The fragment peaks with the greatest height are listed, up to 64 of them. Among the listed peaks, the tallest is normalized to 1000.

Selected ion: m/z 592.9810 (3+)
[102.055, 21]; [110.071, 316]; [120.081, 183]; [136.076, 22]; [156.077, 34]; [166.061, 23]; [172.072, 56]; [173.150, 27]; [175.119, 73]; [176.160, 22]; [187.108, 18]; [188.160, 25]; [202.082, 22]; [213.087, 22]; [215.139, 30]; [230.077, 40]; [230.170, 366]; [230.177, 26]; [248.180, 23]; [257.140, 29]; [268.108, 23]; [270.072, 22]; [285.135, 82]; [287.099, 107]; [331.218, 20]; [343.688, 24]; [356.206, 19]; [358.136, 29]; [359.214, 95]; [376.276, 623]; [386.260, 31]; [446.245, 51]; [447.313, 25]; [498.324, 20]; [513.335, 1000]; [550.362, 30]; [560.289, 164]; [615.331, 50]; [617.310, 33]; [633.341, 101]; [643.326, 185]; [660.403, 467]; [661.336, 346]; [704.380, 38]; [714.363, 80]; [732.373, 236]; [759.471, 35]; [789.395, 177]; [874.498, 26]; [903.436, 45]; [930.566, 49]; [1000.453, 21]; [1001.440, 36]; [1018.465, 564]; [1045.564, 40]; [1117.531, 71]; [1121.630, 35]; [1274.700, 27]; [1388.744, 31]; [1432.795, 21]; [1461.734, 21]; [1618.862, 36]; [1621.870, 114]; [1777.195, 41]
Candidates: {"[TMT6plex]-ESNTAGNDVFHK[TMT6plex]": "secure"}
Mods: a TMT 6/10/11-plex tag on the N-terminus and a TMT 6/10/11-plex tag on K12 | Chemical formula: C71[13C]8H123N19[15N]2O25 | Mass error: +0.2 ppm | Explained intensity: 85% | Cleavages seen: 11 of 11 | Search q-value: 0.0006 | From protein: Chloride intracellular channel protein 3 (CLIC3, O95833) | Position in protein: 100-111 | Taxon: Homo sapiens | Measured neutral mass: 1775.921 Da | Order not fixed by the main ion series: none
Ions assigned:
mz,ion
513.335,y2
376.276,y1
1018.465,b8
660.403,y3
230.170,intact tag
661.336,b4
110.071,imm(H)
732.373,b5
643.326,b4-H2O
120.081,imm(F)
789.395,b6
560.289,b3
287.099,int(GND)
633.341,a4
359.214,b1
285.135,int(FH)
714.363,b5-H2O
1117.531,b9
172.072,int(GN)
446.245,b2
903.436,b7
230.077,int(ND)
1045.564,y7
704.380,a5
1001.440,b8-NH3
759.471,y4
257.140,int(FH-CO)
358.136,int(AGND)
874.498,y5
202.082,int(SN)
1000.453,b8-H2O
102.055,imm(E)
331.218,a1

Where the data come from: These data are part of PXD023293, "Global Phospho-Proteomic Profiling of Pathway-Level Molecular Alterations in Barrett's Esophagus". Organism(s): Homo sapiens. Sample conditions: material: esophageal biopsy; multiplexed: Barrett's esophagus, paired adjacent normal and non-Barrett's control biopsies. Enzyme: trypsin. The instrument in this experiment was Q Exactive HF-X. Where isotope peaks gave a fragment's charge, it was converted to its singly charged m/z.